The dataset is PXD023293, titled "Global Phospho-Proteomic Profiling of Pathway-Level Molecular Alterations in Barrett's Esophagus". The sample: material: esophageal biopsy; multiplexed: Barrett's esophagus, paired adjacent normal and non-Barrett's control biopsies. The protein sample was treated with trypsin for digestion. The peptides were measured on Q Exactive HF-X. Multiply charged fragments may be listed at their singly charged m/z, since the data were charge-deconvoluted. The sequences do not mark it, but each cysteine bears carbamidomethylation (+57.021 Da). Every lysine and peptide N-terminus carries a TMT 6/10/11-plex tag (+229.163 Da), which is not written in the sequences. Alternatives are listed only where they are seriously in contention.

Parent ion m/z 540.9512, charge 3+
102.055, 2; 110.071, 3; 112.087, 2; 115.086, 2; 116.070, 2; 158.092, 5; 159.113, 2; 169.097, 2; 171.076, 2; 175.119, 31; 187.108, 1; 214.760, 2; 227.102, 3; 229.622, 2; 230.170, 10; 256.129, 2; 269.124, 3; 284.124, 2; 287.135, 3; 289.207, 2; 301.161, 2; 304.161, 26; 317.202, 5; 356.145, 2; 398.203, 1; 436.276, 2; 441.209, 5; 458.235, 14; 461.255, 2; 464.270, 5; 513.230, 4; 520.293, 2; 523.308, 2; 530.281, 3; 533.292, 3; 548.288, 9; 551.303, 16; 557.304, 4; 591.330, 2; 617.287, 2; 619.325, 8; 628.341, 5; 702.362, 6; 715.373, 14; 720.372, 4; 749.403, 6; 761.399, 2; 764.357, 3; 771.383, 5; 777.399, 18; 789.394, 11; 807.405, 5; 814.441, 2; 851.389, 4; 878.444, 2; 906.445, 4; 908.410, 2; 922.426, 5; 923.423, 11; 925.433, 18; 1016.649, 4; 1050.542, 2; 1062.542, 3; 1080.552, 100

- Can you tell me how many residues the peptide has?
  15 residues.

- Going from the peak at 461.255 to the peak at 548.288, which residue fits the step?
  The two peaks differ by 87.033; this matches serine (S), residue mass 87.032.

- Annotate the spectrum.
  {"y1 +R": 175.119, "y4 +PAD": 458.235, "y4²⁺": 229.622, "y5 +V": 557.304, "y6 +A": 628.341, "y7 +S": 715.373, "y8 +V": 814.441, "b3 +GSS": 461.255, "b4 +S": 548.288, "b5 +A": 619.325, "b6 +T": 720.372, "b7 +S": 807.405, "y1-NH3": 158.092, "y4-NH3": 441.209, "b4-H2O": 530.281, "b6-H2O": 702.362, "b7-H2O": 789.394, "a4": 520.293, "a5": 591.330, "internal-PAD": 284.124, "immonium R-NH3": 112.087, "cleaved tag": 230.170}

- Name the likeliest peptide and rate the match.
  GSSSATSVSAVPADR - very strong